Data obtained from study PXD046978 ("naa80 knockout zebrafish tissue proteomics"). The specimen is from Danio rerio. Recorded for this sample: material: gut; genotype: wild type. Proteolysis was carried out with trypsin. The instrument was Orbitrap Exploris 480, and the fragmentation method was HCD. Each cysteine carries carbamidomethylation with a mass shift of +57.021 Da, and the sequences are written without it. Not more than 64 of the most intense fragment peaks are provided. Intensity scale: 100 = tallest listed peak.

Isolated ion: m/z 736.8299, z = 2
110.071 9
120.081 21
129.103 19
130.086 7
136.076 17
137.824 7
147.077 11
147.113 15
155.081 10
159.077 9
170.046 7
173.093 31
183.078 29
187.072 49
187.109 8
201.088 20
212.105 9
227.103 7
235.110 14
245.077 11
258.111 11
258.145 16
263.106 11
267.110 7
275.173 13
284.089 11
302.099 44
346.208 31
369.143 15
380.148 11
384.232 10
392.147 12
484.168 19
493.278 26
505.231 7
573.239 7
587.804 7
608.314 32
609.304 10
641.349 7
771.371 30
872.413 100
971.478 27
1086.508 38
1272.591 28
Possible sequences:
- EAGEDVTYDFAQK 0.99
Mods: none | Elemental formula: C64H93N15O25 | Precursor mass error: -1.0 ppm | Intensity explained: 81% | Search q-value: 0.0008 | Measured neutral mass: 1471.645 Da | Order not shown by the fragments: E1-A2
Peak annotations: imm F 120.081 | y1-H2O 129.103 | y1-NH3 130.086 | imm Y 136.076 | y1 147.113 | internal GE-CO 159.077 | a2 173.093 | b2-H2O 183.078 | internal GE 187.072 | b2 201.088 | internal ED 245.077 | b3 258.111 | y2-NH3 258.145 | y2 275.173 | internal GED-H2O 284.089 | internal GED 302.099 | y3 346.208 | b4-H2O 369.143 | internal TYD 380.148 | b5-H2O 484.168 | y4 493.278 | y5 608.314 | y6 771.371 | y7 872.413 | y8 971.478 | y9 1086.508 | y11 1272.591